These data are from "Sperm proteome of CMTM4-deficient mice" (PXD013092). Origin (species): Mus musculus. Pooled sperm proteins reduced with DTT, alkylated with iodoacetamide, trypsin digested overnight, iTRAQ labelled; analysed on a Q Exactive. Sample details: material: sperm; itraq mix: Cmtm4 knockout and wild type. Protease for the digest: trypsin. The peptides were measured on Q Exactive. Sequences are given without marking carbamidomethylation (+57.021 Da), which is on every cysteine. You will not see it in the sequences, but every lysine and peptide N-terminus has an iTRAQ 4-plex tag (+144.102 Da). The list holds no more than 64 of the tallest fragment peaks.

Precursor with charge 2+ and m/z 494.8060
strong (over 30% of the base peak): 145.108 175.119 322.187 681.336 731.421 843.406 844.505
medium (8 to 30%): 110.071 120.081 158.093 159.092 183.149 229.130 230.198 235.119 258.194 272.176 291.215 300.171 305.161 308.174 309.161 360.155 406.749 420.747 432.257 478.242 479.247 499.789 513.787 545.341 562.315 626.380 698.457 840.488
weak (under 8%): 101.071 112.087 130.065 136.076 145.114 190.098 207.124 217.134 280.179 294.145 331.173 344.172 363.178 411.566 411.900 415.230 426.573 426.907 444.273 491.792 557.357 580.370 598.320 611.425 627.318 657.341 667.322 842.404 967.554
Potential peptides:
1) LWISVAR 95%
Precursor mass error: -1.3 ppm; Backbone bonds with an ion: 4 of 6; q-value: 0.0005; Protein's organism: Mus musculus; Order taken from the database: S4-A6
Marked peaks: 175.119 (y1); 731.421 (y6); 145.108 (cleaved tag); 159.092 (Imm-W); 545.341 (y5); 432.257 (y4); 158.093 (y1-NH3); 258.194 (b1); 229.130 (y2-NH3); 626.380 (b4-H2O); 230.198 (a1); 444.273 (b2); 557.357 (b3); 112.087 (Imm-R-NH3); 415.230 (y4-NH3)